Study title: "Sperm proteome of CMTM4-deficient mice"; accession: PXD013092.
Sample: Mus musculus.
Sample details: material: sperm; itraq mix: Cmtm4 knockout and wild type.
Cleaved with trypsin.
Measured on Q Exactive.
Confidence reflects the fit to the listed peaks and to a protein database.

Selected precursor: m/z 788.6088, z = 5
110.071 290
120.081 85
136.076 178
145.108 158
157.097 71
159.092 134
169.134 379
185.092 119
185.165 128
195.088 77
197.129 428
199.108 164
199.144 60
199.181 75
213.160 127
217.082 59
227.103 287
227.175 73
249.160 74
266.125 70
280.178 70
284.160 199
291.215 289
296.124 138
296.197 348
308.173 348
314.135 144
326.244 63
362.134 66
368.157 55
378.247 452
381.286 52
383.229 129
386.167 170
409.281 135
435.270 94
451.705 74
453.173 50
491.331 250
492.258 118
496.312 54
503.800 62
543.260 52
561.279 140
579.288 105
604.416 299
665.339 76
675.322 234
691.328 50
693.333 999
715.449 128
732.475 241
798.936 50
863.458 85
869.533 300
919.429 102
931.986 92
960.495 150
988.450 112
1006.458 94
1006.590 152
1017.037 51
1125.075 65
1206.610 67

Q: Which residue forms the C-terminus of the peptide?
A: Lysine (K)

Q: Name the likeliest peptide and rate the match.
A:
1. [+144.1021]-YPSSNPESPVVILYSEIGHEEFSNIHHQLISK[+144.1021]: firm

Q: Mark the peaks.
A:
110.07: imm(H)
120.08: imm(F)
136.08: imm(Y)
145.11: whole tag
157.10: internal-PS-28
169.13: internal-PV-28
185.09: internal-PS
185.17: internal-VI-28
195.09: internal-GH
197.13: internal-PV
199.11: internal-PE-28
199.14: internal-VV
199.18: internal-IL-28
213.16: internal-VI
217.08: internal-ES
227.10: internal-PE
227.18: internal-IL
266.13: internal-HQ
280.18: a(1)
284.16: internal-SPV
291.22: y(1)
296.12: internal-PES-18
296.20: internal-PVV
308.17: b(1)
314.14: internal-PES
326.24: internal-VIL
378.25: y(2)
383.23: internal-SPVV
386.17: internal-PSSN
409.28: internal-PVVI
435.27: y(6)^2+
453.17: internal-GHEE
491.33: y(3)
492.26: b(3)
503.80: y(7)^2+
561.28: b(4)-18
579.29: b(4)
604.42: y(4)
665.34: a(5)
675.32: b(5)-18
693.33: b(5)
715.45: y(5)-17
732.48: y(5)
798.94: y(12)^2+
863.46: y(13)^2+
869.53: y(6)
919.43: b(7)
931.99: y(14)^2+
960.50: y(15)^2+
988.45: b(8)-18
1006.46: b(8)
1006.59: y(7)
1017.04: y(16)^2+
1125.08: y(18)^2+
1206.61: y(19)^2+

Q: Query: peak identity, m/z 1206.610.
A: The signal at m/z 1206.610 is annotated y(19)^2+: the last 19 residues (YSEIGHEEFSNIHHQLISK), charge 2+.